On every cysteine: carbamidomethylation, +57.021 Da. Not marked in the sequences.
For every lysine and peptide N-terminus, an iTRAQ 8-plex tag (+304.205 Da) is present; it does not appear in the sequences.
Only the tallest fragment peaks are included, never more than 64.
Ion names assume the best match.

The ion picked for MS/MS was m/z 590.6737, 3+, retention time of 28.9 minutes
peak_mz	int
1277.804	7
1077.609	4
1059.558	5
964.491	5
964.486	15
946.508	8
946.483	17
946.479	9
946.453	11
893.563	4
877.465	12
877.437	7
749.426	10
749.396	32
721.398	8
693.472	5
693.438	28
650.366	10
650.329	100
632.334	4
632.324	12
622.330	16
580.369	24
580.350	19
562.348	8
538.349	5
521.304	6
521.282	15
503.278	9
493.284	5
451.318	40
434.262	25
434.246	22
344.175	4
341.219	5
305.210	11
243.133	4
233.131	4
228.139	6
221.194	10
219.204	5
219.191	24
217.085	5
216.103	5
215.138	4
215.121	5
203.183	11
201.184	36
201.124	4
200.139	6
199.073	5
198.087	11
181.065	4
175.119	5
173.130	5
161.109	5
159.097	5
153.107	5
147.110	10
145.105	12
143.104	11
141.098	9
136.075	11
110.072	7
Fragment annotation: b3 (650.329), y1 (451.318), b4 (749.396), y3 (693.438), b1 (434.262), y2 (580.369), a3 (622.330), b2 (521.282), b3-H2O (632.324), b5 (877.465), b6-H2O (946.479), b2-H2O (503.278), y2-H2O (562.348), int(SL-CO) (173.130), b6 (964.491), b7-H2O (1059.558), a2 (493.284), int(SL) (201.124), int(LE) (243.133), int(LE-CO) (215.138), y5 (893.563)
Suggested sequence: ESEVQSLLEK
Confidence: 99%
Modified residues: only the fixed ones
Formula: C63[13C]14H132N18[15N]2O26
Theoretical neutral mass: 1769.0032 Da
Precursor mass error: -2.2 ppm
Matched intensity: 48%
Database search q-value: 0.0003
Measured neutral mass: 1768.999 Da
Residues whose order the peaks leave open: none

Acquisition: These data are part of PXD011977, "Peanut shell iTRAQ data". Organism: Arachis hypogaea. Digestion of the proteins employed trypsin. Source instrument: TripleTOF 5600.